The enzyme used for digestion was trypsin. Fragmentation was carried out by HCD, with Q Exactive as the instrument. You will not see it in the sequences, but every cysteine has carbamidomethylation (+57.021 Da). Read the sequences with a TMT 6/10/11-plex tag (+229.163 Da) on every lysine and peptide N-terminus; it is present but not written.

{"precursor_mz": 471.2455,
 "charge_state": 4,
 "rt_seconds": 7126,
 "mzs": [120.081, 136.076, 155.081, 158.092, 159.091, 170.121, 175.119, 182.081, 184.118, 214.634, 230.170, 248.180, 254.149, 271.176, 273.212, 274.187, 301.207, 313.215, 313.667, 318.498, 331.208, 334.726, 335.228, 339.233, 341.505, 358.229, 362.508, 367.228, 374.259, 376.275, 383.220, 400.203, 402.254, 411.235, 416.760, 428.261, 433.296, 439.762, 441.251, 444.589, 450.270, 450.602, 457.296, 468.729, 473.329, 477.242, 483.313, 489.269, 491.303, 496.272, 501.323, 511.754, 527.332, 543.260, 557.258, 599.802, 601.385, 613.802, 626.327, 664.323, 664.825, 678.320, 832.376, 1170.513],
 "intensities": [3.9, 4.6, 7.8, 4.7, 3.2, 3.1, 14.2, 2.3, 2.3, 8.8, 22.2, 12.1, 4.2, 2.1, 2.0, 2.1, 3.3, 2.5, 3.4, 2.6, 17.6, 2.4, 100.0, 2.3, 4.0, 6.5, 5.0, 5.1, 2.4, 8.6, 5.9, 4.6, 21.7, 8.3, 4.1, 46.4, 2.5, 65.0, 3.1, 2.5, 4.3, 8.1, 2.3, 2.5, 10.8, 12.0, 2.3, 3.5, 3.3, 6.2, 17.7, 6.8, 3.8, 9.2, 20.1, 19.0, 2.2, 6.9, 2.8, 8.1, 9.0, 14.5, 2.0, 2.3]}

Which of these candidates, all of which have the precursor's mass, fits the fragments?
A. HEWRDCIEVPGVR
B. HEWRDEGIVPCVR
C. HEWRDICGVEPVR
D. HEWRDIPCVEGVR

HEWRDCIEVPGVR, choice A. Per candidate, the matched b and y ions number 14 for A, 7 for B, 8 for C and 8 for D.

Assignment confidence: firm, 99%
Peaks accounted for:
ion	m/z
y(1)-NH3	158.092
imm. W	159.091
y(1)	175.119
b(1)++	184.118
y(4)++	214.634
whole tag	230.170
internal-VPG	254.149
y(2)	274.187
b(5)+++	318.498
y(3)	331.208
a(1)	339.233
b(1)	367.228
y(4)-NH3	411.235
y(4)	428.261
b(5)-NH3++	468.729
b(5)++	477.242
b(2)	496.272
y(5)	527.332
b(6)++	557.258
b(7)++	613.802
b(8)++	678.320